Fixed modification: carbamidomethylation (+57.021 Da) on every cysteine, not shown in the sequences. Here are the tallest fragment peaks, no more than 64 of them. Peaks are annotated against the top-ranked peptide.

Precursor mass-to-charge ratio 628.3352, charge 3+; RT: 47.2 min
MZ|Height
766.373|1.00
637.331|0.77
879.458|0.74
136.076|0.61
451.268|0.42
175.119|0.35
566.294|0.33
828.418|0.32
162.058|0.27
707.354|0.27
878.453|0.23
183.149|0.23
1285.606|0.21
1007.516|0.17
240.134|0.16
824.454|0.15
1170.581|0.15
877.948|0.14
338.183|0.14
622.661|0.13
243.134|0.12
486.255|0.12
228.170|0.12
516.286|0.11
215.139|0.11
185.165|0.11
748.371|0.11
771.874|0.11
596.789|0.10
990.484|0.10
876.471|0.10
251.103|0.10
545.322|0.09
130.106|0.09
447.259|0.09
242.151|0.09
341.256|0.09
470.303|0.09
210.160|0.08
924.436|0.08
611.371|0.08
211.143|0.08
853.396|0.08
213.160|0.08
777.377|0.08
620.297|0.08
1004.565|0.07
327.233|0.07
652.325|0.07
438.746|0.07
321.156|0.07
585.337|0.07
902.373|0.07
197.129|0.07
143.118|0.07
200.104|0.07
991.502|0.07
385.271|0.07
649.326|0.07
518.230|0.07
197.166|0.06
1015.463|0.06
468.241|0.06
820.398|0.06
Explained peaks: y1 at 175.119 | y2 at 338.183 | y3 at 451.268 | y4 at 566.294 | y5 at 637.331 | y6 at 766.373 | y7 at 879.458 | y8 at 1007.516 | y9 at 1170.581 | y10 at 1285.606 | y11(2+) at 707.354 | y12(2+) at 771.874 | y13(2+) at 828.418 | y14(2+) at 877.948 | b2 at 228.170 | b3 at 341.256 | b4 at 470.303 | b7(2+) at 438.746 | y2-NH3 at 321.156 | y8-NH3 at 990.484 | b2-H2O at 210.160 | b2-NH3 at 211.143 | precursor-NH3(3+) at 622.661 | internal VL-CO at 185.165 | internal VL at 213.160 | internal LE-CO at 215.139 | internal QL at 242.151 | internal LE at 243.134 | internal LEKD at 486.255 | imm. Y at 136.076 | y14(2+) M+1 at 878.453
Potential peptides:
1. KVLEKDYQLEADLYR, 99%
Molecular formula: C85H135N21O27 | Explained intensity: 71% | Backbone bonds with an ion: 14 of 14 | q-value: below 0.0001 | Species: Ectocarpus siliculosus | Order taken from the database: none

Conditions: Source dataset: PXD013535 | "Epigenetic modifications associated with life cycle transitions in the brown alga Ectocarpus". organism=Ectocarpus siliculosus. Enzyme: trypsin. Setup: Q Exactive HF-X, HCD.